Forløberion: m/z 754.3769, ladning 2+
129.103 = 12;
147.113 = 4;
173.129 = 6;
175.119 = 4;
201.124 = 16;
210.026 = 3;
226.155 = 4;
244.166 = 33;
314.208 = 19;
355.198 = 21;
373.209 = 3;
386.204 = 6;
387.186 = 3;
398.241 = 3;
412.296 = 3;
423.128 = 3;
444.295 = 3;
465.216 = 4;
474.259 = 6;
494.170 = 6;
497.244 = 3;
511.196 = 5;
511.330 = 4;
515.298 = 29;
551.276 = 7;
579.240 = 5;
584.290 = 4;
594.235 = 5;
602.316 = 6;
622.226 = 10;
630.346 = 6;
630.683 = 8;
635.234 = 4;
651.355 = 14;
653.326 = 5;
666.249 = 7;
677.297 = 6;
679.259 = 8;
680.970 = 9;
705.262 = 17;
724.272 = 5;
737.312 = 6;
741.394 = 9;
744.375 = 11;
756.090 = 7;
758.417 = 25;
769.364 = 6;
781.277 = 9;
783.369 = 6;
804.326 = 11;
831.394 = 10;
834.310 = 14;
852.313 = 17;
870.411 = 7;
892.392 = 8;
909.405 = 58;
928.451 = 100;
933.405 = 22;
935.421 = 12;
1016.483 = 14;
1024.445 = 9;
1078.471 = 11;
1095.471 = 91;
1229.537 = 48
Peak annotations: y1-H2O at 129.10, y1 at 147.11, a2 at 173.13, b2 at 201.12, y2-H2O at 226.16, y2 at 244.17, b3 at 314.21, y3-H2O at 355.20, y3 at 373.21, int(DC[Trioxidation]R) at 423.13, y4 at 474.26, int(ADC[Trioxidation]R) at 494.17, y5 at 602.32, y6-NH3 at 741.39, y6 at 758.42, y7-NH3 at 892.39, y7 at 909.41, b9-H2O at 1016.48, y8 at 1024.45, y9 at 1095.47
Possible identities:
1. SLLVADC[Trioxidation]RQTEPK: probable
Calculated monoisotopic mass: 1506.7348 Da
Cleavages seen: 11 of 12
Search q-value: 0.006
Neutral mass: 1506.739 Da
Order not fixed by the main ion series: S1-L2

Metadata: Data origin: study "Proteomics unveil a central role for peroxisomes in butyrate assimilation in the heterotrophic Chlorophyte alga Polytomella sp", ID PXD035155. The analysed material came from Polytomella sp. SAG 198.80. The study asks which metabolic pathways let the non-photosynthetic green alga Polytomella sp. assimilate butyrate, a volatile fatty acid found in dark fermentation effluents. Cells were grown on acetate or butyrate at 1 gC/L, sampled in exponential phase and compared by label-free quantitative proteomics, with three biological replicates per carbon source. Sample details: strain: SAG 198.80; material: cells; medium: HAP medium with acetate (1 gC/L); time: exponential growth phase. Proteins were cut into peptides with trypsin. Instrument used: Q Exactive HF.